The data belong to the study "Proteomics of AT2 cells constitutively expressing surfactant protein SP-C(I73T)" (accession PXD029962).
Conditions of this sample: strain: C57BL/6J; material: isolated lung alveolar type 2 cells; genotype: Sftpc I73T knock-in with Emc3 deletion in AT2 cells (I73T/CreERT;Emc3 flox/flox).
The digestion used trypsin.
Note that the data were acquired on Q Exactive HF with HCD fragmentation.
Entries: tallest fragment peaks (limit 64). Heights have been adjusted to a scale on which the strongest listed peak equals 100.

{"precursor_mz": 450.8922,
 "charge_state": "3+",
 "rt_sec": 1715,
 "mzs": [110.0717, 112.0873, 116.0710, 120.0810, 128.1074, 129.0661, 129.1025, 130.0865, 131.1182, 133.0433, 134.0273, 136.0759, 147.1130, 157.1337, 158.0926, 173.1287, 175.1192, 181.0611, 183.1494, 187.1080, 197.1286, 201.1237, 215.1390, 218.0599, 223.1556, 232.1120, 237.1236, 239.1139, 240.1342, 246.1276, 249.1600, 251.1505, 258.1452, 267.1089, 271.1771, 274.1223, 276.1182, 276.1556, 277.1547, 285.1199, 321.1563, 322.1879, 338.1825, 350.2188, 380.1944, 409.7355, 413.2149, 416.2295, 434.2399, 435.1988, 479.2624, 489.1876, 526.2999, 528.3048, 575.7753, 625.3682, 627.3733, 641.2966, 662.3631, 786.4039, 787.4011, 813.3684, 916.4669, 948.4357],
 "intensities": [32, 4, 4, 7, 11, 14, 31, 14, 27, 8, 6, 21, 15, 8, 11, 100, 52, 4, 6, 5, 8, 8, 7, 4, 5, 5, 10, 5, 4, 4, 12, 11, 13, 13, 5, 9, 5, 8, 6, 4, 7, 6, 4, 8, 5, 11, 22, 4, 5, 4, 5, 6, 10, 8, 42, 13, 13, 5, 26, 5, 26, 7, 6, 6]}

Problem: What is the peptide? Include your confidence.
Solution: SIGC(+57.02)DRPINYR
P(correct): 0.99
Alternatives: nothing close

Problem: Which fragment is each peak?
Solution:
- 112.0873: immonium R-NH3
- 133.0433: immonium C(cam)
- 136.0759: immonium Y
- 158.0926: y1-NH3
- 173.1287: a2
- 175.1192: y1
- 201.1237: b2
- 240.1342: b3-H2O
- 258.1452: b3
- 321.1563: y2-NH3
- 338.1825: y2
- 409.7355: y6++
- 435.1988: y3-NH3
- 489.1876: internal GC(+57.02)DR
- 575.7753: y9++
- 662.3631: y5
- 916.4669: y7-NH3

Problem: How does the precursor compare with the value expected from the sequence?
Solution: The calculated m/z comes out at 450.8909, for an error of +2.8 ppm.

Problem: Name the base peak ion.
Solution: m/z 173.1287 is identified as a2, representing the first 2 residues (SI), charge 1+, minus CO.